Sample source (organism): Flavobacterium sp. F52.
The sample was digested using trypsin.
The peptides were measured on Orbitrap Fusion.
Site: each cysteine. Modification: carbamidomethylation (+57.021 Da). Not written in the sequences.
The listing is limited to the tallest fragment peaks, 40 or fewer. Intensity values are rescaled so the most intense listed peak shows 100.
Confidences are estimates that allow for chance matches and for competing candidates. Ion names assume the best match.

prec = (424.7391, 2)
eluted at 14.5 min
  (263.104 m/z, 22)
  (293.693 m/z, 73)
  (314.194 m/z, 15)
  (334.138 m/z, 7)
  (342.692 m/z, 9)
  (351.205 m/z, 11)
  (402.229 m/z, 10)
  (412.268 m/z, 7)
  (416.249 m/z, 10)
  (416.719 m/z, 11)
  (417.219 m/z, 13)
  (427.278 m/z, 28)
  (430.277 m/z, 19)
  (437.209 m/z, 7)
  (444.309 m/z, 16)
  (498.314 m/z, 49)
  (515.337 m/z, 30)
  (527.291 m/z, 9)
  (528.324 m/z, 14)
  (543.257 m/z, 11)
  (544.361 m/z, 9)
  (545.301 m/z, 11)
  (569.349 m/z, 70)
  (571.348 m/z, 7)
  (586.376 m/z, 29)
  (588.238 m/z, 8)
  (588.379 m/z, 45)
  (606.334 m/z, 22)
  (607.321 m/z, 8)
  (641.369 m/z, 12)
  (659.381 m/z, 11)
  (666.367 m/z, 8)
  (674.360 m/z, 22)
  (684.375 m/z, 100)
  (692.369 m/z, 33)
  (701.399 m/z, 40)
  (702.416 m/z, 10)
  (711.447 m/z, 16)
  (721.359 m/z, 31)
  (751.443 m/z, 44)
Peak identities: 444.309 = y(3) +LRR | 515.337 = y(4) +A | 586.376 = y(5) +A | 293.693 = y(5)++ | 701.399 = y(6) +D | 351.205 = y(6)++ | 263.104 = b(2) +FD | 334.138 = b(3) +A | 674.360 = b(6) +ALR | 314.194 = y(2)-NH3 | 427.278 = y(3)-NH3 | 498.314 = y(4)-NH3 | 569.349 = y(5)-NH3 | 684.375 = y(6)-NH3 | 342.692 = y(6)-NH3++ | 412.268 = internal AALR
Top candidate: FDAALRR (0.99)
PTMs: none
Theoretical neutral mass: 847.4664 Da
Precursor mass error: -3.3 ppm
Share of listed intensity explained: 58%
Cleavages seen: 5 of 6
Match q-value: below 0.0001
From protein: Acyl-CoA hydrolase (BB050_01620, A0A1G5C2T4)